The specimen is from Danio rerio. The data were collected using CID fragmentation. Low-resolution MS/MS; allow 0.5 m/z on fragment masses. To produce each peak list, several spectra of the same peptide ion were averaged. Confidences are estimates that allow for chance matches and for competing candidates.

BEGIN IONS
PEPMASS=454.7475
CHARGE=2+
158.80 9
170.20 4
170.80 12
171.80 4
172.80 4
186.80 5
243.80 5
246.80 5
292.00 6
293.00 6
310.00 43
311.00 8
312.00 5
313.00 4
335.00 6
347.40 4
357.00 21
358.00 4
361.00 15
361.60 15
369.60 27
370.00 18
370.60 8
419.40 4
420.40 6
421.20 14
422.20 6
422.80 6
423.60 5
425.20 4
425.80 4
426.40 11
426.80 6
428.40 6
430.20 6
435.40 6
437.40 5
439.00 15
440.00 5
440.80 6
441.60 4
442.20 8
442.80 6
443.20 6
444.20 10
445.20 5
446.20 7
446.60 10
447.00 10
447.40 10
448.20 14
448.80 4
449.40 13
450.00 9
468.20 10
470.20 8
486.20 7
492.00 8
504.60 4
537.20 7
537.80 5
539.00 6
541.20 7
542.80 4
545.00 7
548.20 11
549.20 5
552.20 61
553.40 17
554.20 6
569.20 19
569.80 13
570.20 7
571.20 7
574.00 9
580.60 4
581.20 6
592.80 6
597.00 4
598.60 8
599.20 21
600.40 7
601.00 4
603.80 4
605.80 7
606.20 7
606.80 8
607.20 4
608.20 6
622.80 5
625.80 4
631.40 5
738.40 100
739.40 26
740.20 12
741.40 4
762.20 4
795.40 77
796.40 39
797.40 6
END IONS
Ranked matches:
  IGWIEYK - 99%
Formula: C45H65N9O11
Monoisotopic mass: 907.4804 Da
Share of listed intensity explained: 44%
Cleavages seen: 6 of 6
Order taken from the database: none
Peak labels: 310.00 is y2+ +YK; 439.00 is y3+ +E; 552.20 is y4+ +I; 738.40 is y5+ +W; 369.60 is y5++; 795.40 is y6+ +G; 170.80 is b2+ +IG; 357.00 is b3+ +W; 470.20 is b4+ +I; 599.20 is b5+ +E; 762.20 is b6+ +Y; 581.20 is b5-H2O+; 158.80 is W immonium; 358.00 is b3+ M+1; 440.00 is y3+ M+1; 739.40 is y5+ M+1; 796.40 is y6+ M+1